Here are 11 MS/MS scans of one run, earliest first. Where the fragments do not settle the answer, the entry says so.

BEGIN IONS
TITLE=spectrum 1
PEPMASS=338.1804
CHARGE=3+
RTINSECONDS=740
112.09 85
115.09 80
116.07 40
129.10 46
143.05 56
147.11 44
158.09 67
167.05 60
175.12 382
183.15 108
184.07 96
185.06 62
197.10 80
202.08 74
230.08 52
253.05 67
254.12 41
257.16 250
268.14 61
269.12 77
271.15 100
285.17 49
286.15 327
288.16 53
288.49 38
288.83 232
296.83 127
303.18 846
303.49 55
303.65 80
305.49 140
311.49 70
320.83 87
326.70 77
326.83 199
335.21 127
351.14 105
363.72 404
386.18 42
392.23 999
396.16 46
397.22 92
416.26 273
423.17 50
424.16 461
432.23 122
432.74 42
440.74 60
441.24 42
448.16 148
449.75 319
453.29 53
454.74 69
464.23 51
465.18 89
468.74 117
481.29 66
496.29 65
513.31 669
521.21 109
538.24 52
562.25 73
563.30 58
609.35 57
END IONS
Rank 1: NDGGRPIQR, 99%
Formula: C40H69N17O14 | Intensity explained: 58% | Bond coverage: 8 of 8 | Organism: Homo sapiens
Peak assignments:
392.23  y7++
303.18  y2
513.31  y4
363.72  y6++
175.12  y1
286.15  y2-NH3
449.75  y8++
416.26  y3
257.16  y4++
335.21  y5++
271.15  int(GGR)
112.09  immonium R-NH3
326.70  y5-NH3++
202.08  a2
158.09  y1-NH3
496.29  y4-NH3
440.74  y8-H2O++
230.08  b2
285.17  y2-H2O
441.24  y8-NH3++
386.18  int(DGGR)

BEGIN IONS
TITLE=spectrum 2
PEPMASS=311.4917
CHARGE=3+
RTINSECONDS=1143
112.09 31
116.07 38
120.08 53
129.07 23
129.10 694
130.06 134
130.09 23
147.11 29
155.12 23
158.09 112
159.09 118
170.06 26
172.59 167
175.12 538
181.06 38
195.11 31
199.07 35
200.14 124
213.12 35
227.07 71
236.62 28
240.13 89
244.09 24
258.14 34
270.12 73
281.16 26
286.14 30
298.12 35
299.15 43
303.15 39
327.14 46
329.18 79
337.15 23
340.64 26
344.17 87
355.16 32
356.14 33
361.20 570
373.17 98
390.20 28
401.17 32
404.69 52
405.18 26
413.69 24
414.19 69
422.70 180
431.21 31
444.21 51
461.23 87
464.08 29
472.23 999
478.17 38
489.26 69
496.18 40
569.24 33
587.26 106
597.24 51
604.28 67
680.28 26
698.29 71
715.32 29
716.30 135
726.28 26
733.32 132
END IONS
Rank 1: AKEDQWR, 99%
Formula: C40H61N13O13 | Intensity explained: 64% | Bond coverage: 6 of 6 | Organism: Homo sapiens
Peak assignments:
472.23  y3-NH3
361.20  y2
175.12  y1
422.70  y6-NH3++
172.59  y2-NH3++
716.30  y5-NH3
733.32  y5
200.14  b2
159.09  immonium W
158.09  y1-NH3
587.26  y4-NH3
373.17  int(KED)
240.13  int(KE-H2O)
344.17  y2-NH3
329.18  b3
489.26  y3
604.28  y4
444.21  b4
258.14  int(KE)
355.16  int(KED-H2O)
431.21  y6++
112.09  immonium R-NH3
715.32  y5-H2O
236.62  y3-NH3++
244.09  int(DQ)

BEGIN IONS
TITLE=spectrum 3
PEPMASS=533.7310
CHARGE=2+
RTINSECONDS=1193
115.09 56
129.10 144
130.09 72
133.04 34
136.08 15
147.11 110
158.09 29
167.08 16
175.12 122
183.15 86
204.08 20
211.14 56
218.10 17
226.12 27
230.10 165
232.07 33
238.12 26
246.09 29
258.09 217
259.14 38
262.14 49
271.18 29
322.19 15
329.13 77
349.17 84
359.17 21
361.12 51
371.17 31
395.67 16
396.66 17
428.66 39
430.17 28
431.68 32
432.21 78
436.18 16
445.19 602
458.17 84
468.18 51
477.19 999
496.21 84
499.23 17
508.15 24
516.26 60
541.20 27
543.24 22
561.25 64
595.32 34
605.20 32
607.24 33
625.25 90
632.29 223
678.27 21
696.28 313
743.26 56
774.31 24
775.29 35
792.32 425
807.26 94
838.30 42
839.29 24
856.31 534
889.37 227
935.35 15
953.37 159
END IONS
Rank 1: IPC(+57.02)AEM(+15.99)SDK, 99%
Formula: C42H71N11O17S2 | Intensity explained: 86% | Bond coverage: 8 of 8 | Organism: Homo sapiens
Peak assignments:
477.19  y8++
445.19  y8-CH4SO++
856.31  y7
792.32  y7-CH4SO
696.28  y6
889.37  y8-CH4SO
632.29  y6-CH4SO
258.09  int(PC(+57.02))
230.10  int(PC(+57.02)-CO)
953.37  y8
129.10  y1-H2O
147.11  y1
625.25  y5
183.15  a2
458.17  int(PC(+57.02)AE)
496.21  y4
349.17  y3
432.21  y4-CH4SO
329.13  int(PC(+57.02)A)
130.09  y1-NH3
561.25  y5-CH4SO
211.14  b2
468.18  y8-H2O++
361.12  int(C(+57.02)AE)
262.14  y2
838.30  y7-H2O
428.66  y7++
133.04  immonium C(cam)
232.07  int(C(+57.02)A)
607.24  y5-H2O
605.20  int(PC(+57.02)AEM(+15.99))
371.17  b3
508.15  int(C(+57.02)AEM(+15.99))
839.29  y7-NH3
678.27  y6-H2O
204.08  int(C(+57.02)A-CO)
396.66  y7-CH4SO++
935.35  y8-H2O

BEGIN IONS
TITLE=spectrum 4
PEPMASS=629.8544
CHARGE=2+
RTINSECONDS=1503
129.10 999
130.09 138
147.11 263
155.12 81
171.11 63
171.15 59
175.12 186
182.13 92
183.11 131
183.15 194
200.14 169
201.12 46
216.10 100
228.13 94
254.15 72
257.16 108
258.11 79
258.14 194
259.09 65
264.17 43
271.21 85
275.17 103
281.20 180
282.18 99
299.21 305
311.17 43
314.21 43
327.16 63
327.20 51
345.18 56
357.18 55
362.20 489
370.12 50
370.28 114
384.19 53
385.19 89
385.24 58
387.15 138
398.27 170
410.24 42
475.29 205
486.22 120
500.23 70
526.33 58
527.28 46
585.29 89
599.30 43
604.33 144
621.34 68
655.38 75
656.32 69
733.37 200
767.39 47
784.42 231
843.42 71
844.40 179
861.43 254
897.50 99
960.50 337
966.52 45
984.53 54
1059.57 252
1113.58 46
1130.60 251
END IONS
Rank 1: KAVVQEEISQK, 99%
Formula: C54H95N15O19 | Intensity explained: 84% | Bond coverage: 10 of 10 | Organism: Homo sapiens
Peak assignments:
129.10  y1-H2O
362.20  y3
960.50  y8
299.21  b3
147.11  y1
861.43  y7
1059.57  y9
1130.60  y10
784.42  b7
475.29  y4
733.37  y6
258.14  y2-NH3
281.20  b3-H2O
844.40  y7-NH3
398.27  b4
200.14  b2
604.33  y5
130.09  y1-NH3
387.15  int(QEE)
183.11  b2-NH3
486.22  int(VQEE)
370.28  a4
257.16  y2-H2O
275.17  y2
216.10  int(SQ)
282.18  b3-NH3
897.50  b8
228.13  int(VQ)
182.13  b2-H2O
271.21  a3
258.11  int(QE)
655.38  b6
843.42  y7-H2O
500.23  int(QEEI)
621.34  p-NH3++
259.09  int(EE)
171.11  int(AV)
526.33  b5
345.18  y3-NH3
357.18  int(VQE)
984.53  b9
327.20  int(VVQ)
767.39  b7-NH3
201.12  int(IS)
1113.58  y10-NH3
966.52  b9-H2O

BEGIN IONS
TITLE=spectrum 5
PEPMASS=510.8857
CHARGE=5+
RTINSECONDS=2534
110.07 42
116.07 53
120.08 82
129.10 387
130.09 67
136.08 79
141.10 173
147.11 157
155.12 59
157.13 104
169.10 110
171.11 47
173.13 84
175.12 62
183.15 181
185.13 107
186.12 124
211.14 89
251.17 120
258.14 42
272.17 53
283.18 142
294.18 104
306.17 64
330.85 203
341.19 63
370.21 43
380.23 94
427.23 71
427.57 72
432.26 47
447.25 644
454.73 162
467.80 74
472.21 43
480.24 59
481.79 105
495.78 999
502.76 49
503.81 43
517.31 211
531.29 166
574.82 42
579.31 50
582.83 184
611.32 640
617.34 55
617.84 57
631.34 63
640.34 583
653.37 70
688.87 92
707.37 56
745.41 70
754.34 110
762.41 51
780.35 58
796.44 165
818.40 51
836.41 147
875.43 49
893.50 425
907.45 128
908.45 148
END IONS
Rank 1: PSRPSKPIVAMDPIAPPGKPQNPR, 99%
Formula: C113H188N34O31S | Intensity explained: 70% | Bond coverage: 16 of 23 | Organism: Homo sapiens
Peak assignments:
495.78  y9++
447.25  y8++
611.32  y5
640.34  b12++
893.50  y8
517.31  b10++
330.85  y9+++
582.83  b11++
183.15  int(PI-CO)
141.10  int(AP-CO)
531.29  y10++
796.44  y7
283.18  int(PGK)
186.12  int(GK)
169.10  int(AP)
185.13  int(IA)
481.79  b9++
157.13  int(IA-CO)
380.23  int(PPGK)
688.87  b13++
211.14  int(PI)
427.57  b12+++ isotope
427.23  b12+++
745.41  b14++
653.37  b6
306.17  y5++
341.19  b3
631.34  b12-H2O++
175.12  y1
272.17  y2
432.26  b8++
171.11  int(VA)
370.21  y6++

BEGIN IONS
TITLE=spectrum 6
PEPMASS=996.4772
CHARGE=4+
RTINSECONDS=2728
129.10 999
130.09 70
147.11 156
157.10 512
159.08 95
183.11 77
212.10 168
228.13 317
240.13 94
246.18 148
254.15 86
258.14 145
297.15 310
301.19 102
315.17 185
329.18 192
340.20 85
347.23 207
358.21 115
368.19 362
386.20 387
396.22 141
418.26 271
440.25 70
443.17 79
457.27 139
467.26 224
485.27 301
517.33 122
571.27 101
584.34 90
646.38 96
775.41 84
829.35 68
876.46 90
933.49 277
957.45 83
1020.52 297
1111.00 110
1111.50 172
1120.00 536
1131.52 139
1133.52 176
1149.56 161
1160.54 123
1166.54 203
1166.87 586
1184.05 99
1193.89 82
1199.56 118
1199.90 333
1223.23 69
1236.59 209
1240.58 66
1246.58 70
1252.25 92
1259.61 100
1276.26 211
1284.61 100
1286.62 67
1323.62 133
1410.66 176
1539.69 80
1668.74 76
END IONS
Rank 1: GVASAVVSDEKQDESLKPSEEKEESSSESGTEEVATVK as its M+1 isotope, 90%
Formula: C163H269N43O72 | Intensity explained: 84% | Bond coverage: 25 of 37 | Organism: Homo sapiens
Peak assignments:
129.10  a2
1166.87  y32+++ isotope
1120.00  y21++
157.10  b2
386.20  b5
368.19  b5-H2O
1199.90  y33+++ isotope
228.13  b3
297.15  b4-H2O
485.27  b6
1020.52  y10
933.49  y9
418.26  y4
467.26  b6-H2O
1236.59  y12
347.23  y3
1166.54  y32+++
329.18  int(VASA)
315.17  b4
1133.52  y31+++
1410.66  y14
1111.50  y21-H2O++ isotope
1149.56  y11
147.11  y1
246.18  y2
258.14  int(EK)
457.27  a6
1323.62  y13
517.33  y5
1199.56  y33+++
358.21  a5
1111.00  y21-H2O++
571.27  int(PSEEK)
1184.05  y22++
646.38  y6
159.08  int(AS)
240.13  int(EK-H2O)
1252.25  y35+++
876.46  y8
584.34  b7
775.41  y7
1539.69  y15
443.17  int(PSEE)
1668.74  y16
130.09  y1-NH3
1286.62  b13

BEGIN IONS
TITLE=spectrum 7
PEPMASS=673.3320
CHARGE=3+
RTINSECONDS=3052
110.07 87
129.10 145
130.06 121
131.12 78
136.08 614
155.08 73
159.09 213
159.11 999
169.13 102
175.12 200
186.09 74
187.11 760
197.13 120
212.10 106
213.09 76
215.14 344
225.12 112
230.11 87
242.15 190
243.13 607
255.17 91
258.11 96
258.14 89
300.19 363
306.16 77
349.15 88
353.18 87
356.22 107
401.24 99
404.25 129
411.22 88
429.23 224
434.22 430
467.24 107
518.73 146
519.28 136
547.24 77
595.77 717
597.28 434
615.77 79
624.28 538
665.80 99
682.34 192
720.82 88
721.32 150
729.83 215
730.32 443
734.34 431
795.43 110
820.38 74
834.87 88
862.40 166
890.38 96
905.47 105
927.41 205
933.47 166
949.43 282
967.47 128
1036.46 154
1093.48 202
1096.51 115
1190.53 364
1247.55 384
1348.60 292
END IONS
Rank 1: SVLELQTGPGSSQHYGAMR, 99%
Formula: C85H136N26O29S | Intensity explained: 76% | Bond coverage: 15 of 18 | Organism: Homo sapiens
Peak assignments:
159.11  a2
187.11  b2
595.77  y11++
136.08  immonium Y
243.13  int(LE)
624.28  y12++
730.32  y14-NH3++
597.28  y5
734.34  y6
434.22  y4
1247.55  y12
1190.53  y11
300.19  b3
215.14  int(LE-CO)
1348.60  y13
949.43  y8
429.23  b4
729.83  y14-H2O++
1093.48  y10
175.12  y1
242.15  int(LQ)
862.40  y7
1036.46  y9
518.73  y9++
225.12  int(LE-H2O)
356.22  int(LEL)
212.10  int(GPG)
665.80  y13-H2O++
401.24  a4
411.22  b4-H2O
230.11  int(QT)
110.07  immonium H
615.77  y12-NH3++
306.16  y2
547.24  y10++
155.08  int(GP)

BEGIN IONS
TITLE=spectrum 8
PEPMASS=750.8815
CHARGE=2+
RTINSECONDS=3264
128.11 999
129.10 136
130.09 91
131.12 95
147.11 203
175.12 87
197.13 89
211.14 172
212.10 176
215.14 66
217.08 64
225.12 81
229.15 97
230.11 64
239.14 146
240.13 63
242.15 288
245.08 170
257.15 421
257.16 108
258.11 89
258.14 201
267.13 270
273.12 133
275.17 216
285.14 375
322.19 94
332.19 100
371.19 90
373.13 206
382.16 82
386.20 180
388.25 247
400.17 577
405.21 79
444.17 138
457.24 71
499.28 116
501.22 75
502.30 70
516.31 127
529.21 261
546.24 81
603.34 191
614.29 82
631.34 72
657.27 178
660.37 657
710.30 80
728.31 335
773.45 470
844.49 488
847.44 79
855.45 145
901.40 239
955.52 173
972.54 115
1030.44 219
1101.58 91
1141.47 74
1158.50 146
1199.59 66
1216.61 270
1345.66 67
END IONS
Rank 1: (+42.01)-IEDEQALGSQLQK, 99%
Formula: C63H105N17O25 | Intensity explained: 77% | Bond coverage: 12 of 12 | Organism: Homo sapiens
Peak assignments:
128.11  a1
660.37  y6
400.17  b3
844.49  y8
773.45  y7
257.15  a2
285.14  b2
728.31  b6
242.15  int(QL)
267.13  b2-H2O
1216.61  y11
529.21  b4
388.25  y3
275.17  y2
373.13  int(DEQ)
147.11  y1
258.14  y2-NH3
603.34  y5
386.20  int(LGSQ)
657.27  b5
955.52  y9-NH3
245.08  int(ED)
444.17  int(DEQA)
129.10  y1-H2O
273.12  int(GSQ)
516.31  y4
499.28  y4-NH3
972.54  y9
257.16  y2-H2O
130.09  y1-NH3
1101.58  y10
258.11  int(EQ)
382.16  b3-H2O
710.30  b6-H2O
501.22  a4
457.24  int(SQLQ)
1345.66  y12
1199.59  y11-NH3
217.08  int(ED-CO)
230.11  int(EQ-CO)

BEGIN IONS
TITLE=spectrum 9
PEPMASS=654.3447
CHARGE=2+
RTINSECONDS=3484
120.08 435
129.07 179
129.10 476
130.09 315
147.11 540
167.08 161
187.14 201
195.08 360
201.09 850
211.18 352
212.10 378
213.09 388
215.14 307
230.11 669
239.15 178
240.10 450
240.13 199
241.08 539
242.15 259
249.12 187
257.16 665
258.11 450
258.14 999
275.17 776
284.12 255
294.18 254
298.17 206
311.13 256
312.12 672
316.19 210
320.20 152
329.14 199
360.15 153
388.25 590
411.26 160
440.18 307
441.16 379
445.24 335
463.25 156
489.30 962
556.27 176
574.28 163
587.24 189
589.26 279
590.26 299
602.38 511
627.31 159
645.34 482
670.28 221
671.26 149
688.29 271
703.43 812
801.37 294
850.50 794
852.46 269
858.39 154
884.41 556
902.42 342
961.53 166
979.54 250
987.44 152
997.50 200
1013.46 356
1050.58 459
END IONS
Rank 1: QEAEFTLTIQK, 99%
Formula: C58H94N14O20 | Intensity explained: 71% | Bond coverage: 9 of 10 | Organism: Homo sapiens
Peak assignments:
258.14  y2-NH3
489.30  y4
201.09  int(EA)
703.43  y6
850.50  y7
275.17  y2
312.12  b3-NH3
230.11  a2
257.16  y2-H2O
388.25  y3
147.11  y1
241.08  b2-NH3
602.38  y5
645.34  p-H2O++
129.10  y1-H2O
1050.58  y9
258.11  b2
240.10  b2-H2O
120.08  immonium F
441.16  b4-NH3
902.42  b8-H2O
130.09  y1-NH3
215.14  int(TL)
440.18  b4-H2O
801.37  b7-H2O
688.29  b6-H2O
242.15  int(IQ)
311.13  b3-H2O
979.54  y8
316.19  int(TLT)
298.17  int(TLT-H2O)
187.14  int(TL-CO)
329.14  b3
587.24  b5-H2O
249.12  int(FT)
961.53  y8-H2O
463.25  int(FTLT)

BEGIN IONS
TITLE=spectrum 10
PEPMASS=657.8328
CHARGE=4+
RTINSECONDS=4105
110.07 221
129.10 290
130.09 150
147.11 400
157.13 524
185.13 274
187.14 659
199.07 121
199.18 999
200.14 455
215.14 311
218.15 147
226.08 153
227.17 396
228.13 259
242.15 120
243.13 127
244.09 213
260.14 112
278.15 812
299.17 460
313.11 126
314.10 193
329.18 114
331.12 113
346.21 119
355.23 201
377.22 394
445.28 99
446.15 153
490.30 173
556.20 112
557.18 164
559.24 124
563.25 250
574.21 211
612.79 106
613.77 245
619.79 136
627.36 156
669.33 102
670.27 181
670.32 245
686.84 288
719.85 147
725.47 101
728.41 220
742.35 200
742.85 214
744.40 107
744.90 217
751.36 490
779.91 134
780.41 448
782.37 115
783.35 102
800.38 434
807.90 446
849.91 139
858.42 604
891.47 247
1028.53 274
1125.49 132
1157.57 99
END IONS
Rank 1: LLQNSEN(+0.98)ITIENTEHYTHLVMK, 55%; alternatively LLQN(+0.98)SENITIENTEHYTHLVMK, 35%
The doubt is over which residue is modified.
Organism: Homo sapiens
Peak assignments, assuming the first:
199.18  a2
278.15  y2
187.14  int(IT-CO)
858.42  y14++
751.36  y12++
807.90  y13++
800.38  b7
147.11  y1
227.17  b2
377.22  y3
215.14  int(IT)
129.10  y1-H2O
686.84  y11++
1028.53  y8
891.47  y7
110.07  immonium H
728.41  y6
742.85  y12-H2O++ isotope
244.09  int(EN)
355.23  b3
742.35  y12-H2O++
490.30  y4
627.36  y5
226.08  int(EN-H2O)
446.15  int(NSEN(+0.98))
130.09  y1-NH3
849.91  y14-NH3++
243.13  int(IE)
313.11  int(NSE-H2O)
242.15  int(LQ)
782.37  b7-H2O
331.12  int(NSE)
260.14  y2-H2O
783.35  b7-NH3
1157.57  y9

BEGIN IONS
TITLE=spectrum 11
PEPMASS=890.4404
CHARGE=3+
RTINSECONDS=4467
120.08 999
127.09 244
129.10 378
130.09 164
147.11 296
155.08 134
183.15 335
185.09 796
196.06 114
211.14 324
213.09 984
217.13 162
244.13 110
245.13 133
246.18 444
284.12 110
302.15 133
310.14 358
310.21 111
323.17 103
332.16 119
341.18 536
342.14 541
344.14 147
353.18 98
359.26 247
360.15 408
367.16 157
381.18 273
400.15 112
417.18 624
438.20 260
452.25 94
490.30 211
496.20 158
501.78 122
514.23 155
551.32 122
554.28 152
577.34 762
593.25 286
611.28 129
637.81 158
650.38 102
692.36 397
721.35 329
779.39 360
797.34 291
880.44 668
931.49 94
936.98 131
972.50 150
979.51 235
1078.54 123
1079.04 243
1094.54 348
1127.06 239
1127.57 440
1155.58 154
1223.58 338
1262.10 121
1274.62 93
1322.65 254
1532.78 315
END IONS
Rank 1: DPFGPPDAPDKPIVEDVTSN(+0.98)SMLVK, 99%
Formula: C118H185N27O41S | Intensity explained: 91% | Bond coverage: 20 of 24 | Organism: Homo sapiens
Peak assignments:
120.08  immonium F
213.09  b2
185.09  a2
577.34  y5
880.44  y8
417.18  b4
342.14  b3-H2O
341.18  int(PDK)
246.18  y2
1127.57  y21++ isotope
360.15  b3
692.36  y6
129.10  y1-H2O
779.39  y7
310.14  int(PPD)
1094.54  y10
1223.58  y11
183.15  int(PI-CO)
211.14  int(PI)
1532.78  y14
147.11  y1
797.34  b8
593.25  int(PPDAPD)
381.18  int(PPDA)
1322.65  y12
359.26  y3
127.09  int(GP-CO)
1079.04  y20++ isotope
1127.06  y21++
979.51  y9
490.30  y4
130.09  y1-NH3
217.13  int(PF-CO)
496.20  int(PDAPD)
367.16  int(GPPD)
514.23  b5
1155.58  y22++
554.28  int(PIVED)
972.50  y18++
344.14  int(VED)
155.08  int(GP)
302.15  int(PFG)
245.13  int(PF)
936.98  y17++
611.28  b6
1078.54  y20++
551.32  int(PDKPI)
1262.10  b24++
332.16  a3
310.21  int(PIV)
244.13  int(DK)
284.12  int(PDA)
650.38  int(PDKPIV)

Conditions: Organism of origin: Homo sapiens. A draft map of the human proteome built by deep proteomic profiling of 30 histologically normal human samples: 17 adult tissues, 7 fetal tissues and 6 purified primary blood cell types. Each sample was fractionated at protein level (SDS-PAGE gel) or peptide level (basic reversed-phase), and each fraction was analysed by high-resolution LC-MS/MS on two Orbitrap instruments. Sample conditions: clinical group: histologically normal; time: adult; material: heart; extract: SDS-PAGE gel protein fractionation; method: gel fractionation, LTQ Orbitrap Elite; fraction: 03. The protease used was trypsin. MS/MS fragmentation: HCD.